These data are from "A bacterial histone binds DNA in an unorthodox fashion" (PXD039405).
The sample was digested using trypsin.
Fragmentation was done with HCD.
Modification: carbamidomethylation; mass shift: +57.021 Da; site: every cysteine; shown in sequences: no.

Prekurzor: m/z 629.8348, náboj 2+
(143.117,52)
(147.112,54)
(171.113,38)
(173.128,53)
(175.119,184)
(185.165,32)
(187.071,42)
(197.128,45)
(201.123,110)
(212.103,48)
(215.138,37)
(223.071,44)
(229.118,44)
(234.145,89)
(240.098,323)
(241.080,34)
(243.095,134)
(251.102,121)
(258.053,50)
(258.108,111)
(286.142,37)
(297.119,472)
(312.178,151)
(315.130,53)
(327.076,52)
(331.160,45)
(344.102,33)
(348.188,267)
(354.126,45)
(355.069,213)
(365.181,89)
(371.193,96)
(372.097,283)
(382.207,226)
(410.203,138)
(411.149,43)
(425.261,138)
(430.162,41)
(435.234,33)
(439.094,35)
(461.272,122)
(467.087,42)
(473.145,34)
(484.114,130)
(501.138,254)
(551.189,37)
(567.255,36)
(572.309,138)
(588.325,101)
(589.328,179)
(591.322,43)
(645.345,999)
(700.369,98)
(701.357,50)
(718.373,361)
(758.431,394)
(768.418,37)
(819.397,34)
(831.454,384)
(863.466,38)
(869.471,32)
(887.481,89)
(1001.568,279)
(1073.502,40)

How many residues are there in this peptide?
Length: 11 residues.

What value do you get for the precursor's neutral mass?
The value is 1257.655 Da, the product of (m/z − 1.00728) and 2.

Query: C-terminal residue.
The residue is lysine (K).

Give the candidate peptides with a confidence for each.
1. EQGLLEQINSK [99%]

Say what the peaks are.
{"y1": 147.112, "y2": 234.145, "y3": 348.188, "y4": 461.272, "y5": 589.328, "y6": 718.373, "y7": 831.454, "y9": 1001.568, "b2": 258.108, "b3": 315.130, "y3-17": 331.160, "y5-17": 572.309, "y6-18": 700.369, "b2-18": 240.098, "b2-17": 241.080, "b3-18": 297.119, "b4-18": 410.203, "LEQ internal": 371.193}